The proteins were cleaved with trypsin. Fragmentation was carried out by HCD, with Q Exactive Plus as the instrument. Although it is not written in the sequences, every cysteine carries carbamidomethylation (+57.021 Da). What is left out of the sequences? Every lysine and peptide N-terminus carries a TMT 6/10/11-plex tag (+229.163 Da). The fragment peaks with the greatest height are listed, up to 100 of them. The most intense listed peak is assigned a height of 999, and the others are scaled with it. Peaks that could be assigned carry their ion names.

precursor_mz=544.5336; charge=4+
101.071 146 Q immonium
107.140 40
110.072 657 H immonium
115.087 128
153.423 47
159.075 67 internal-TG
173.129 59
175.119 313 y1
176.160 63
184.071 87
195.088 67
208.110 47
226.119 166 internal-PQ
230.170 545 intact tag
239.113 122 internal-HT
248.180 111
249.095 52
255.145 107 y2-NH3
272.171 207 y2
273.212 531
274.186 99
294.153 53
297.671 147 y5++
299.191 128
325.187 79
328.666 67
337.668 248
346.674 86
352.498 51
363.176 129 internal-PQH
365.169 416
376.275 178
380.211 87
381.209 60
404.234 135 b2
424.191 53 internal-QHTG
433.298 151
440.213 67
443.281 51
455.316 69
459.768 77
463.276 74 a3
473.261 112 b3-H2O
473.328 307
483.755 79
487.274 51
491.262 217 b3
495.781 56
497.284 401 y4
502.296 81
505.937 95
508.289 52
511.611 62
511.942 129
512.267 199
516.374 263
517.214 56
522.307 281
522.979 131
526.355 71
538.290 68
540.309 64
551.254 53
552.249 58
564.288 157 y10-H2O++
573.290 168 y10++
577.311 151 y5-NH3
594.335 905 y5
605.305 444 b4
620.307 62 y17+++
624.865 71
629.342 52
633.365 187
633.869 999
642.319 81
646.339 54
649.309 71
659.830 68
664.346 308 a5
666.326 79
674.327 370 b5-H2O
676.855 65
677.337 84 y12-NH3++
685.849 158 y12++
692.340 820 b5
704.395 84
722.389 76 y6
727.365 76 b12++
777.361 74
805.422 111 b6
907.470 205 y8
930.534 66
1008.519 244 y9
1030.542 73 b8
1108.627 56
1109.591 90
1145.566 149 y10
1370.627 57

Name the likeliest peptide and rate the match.
SSSNSLPQHTGQQPPQPR (secure)

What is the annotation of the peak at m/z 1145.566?
You are looking at y10 at m/z 1145.566, which corresponds to the last 10 residues (HTGQQPPQPR), charge 1+.

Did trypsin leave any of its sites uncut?
Zero.

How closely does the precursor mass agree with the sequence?
With a calculated m/z of 544.5331, the error comes to +1.0 ppm.

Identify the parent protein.
3-phosphoinositide-dependent protein kinase 1 (PDPK1, A0A8V0Z6Y0), residues 72 to 89 (other genes whose proteins hold it: 1).